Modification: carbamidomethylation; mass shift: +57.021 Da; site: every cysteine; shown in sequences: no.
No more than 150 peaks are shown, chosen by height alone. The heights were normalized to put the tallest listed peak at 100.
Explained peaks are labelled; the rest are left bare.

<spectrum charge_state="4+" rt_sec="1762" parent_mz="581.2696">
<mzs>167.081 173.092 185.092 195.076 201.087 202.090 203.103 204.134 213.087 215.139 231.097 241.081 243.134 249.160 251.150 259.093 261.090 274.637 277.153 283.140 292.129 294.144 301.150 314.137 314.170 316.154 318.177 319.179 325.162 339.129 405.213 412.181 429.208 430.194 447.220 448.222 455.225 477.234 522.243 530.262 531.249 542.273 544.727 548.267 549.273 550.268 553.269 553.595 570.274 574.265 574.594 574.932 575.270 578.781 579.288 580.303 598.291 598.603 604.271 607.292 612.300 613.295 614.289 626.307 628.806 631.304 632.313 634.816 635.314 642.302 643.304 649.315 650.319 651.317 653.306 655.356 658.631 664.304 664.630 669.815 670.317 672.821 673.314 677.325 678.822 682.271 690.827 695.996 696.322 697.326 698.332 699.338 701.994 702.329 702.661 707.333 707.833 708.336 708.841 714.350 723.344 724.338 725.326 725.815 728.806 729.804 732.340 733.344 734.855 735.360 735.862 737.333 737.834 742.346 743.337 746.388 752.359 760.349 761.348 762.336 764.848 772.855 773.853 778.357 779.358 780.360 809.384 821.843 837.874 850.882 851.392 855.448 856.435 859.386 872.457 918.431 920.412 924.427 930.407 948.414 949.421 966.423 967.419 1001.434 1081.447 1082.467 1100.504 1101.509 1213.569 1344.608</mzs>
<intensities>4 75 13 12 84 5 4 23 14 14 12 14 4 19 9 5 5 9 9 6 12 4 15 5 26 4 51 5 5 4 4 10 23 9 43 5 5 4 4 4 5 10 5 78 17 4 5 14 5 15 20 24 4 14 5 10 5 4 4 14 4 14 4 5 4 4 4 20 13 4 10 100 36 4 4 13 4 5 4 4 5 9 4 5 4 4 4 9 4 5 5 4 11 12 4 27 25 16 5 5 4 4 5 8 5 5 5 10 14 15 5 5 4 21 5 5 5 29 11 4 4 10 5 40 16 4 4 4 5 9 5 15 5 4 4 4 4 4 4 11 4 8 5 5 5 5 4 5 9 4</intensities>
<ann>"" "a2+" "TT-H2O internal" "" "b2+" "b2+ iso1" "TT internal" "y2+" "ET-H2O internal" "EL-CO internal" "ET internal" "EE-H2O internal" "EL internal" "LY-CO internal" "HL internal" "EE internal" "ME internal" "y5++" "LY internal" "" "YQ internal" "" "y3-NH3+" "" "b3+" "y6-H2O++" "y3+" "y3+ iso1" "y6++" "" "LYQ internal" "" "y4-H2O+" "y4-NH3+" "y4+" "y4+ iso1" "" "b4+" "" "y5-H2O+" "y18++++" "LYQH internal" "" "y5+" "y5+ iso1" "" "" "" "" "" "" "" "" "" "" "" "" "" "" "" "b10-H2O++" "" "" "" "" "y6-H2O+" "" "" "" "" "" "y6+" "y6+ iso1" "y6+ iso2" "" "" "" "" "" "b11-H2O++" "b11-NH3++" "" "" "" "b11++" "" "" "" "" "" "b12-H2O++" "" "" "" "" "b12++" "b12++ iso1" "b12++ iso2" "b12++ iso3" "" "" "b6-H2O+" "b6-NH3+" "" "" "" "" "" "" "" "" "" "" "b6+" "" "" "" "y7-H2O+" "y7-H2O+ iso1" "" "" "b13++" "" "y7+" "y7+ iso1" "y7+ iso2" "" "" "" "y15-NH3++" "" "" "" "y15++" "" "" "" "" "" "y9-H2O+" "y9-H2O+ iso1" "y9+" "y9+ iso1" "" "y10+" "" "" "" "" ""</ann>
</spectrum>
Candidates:
1. AELYQHLKEEN[Deamidated]GMETTENGK [almost certain]
Precursor mass error: +0.5 ppm
Cleavages seen: 14 of 19
Organism: Homo sapiens
Observed mass: 2321.049 Da

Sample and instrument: Sample species: Homo sapiens. Experimental condition: strain: LoVo. Proteolysis was carried out with trypsin. Frag. method: HCD.